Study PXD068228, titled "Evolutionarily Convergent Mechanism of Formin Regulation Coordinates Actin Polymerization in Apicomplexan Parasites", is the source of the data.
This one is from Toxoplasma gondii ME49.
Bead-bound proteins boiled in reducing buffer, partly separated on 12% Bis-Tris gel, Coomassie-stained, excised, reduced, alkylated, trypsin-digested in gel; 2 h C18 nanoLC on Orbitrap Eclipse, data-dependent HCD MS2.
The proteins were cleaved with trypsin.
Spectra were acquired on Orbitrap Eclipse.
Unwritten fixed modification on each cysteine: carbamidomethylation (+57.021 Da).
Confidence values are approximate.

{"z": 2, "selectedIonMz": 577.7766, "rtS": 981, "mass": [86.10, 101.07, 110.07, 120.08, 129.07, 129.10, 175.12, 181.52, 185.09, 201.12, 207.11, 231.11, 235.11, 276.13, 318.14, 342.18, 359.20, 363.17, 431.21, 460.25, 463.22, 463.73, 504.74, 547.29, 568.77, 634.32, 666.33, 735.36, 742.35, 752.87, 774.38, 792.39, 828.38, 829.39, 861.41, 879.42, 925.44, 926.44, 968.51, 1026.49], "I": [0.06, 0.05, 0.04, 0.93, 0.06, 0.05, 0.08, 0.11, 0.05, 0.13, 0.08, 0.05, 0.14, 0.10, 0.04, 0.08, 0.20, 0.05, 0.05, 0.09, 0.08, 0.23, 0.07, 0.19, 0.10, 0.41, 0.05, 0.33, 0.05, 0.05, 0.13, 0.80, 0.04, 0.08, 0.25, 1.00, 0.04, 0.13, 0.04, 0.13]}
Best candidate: GAFSGTSSTPSR 99%
Chemical formula: C47H75N15O19; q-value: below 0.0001; From protein: Ppg3 (TGME49_221630, S8FE23); Location: 1706-1717; Protein's organism: Toxoplasma gondii; Precursor neutral mass: 1153.539 Da
Assignments: a2 = 101.07 | Imm-F = 120.08 | b2 = 129.07 | y1 = 175.12 | PS internal = 185.09 | FS-CO internal = 207.11 | FS internal = 235.11 | b3 = 276.13 | y3-NH3 = 342.18 | y3 = 359.20 | b4 = 363.17 | y9-H2O++ = 431.21 | y4 = 460.25 | y10-H2O++ = 504.74 | y5 = 547.29 | prec-H2O++ = 568.77 | y6 = 634.32 | y7 = 735.36 | y8-H2O = 774.38 | y8 = 792.39 | y9-H2O = 861.41 | y9 = 879.42 | y10 = 1026.49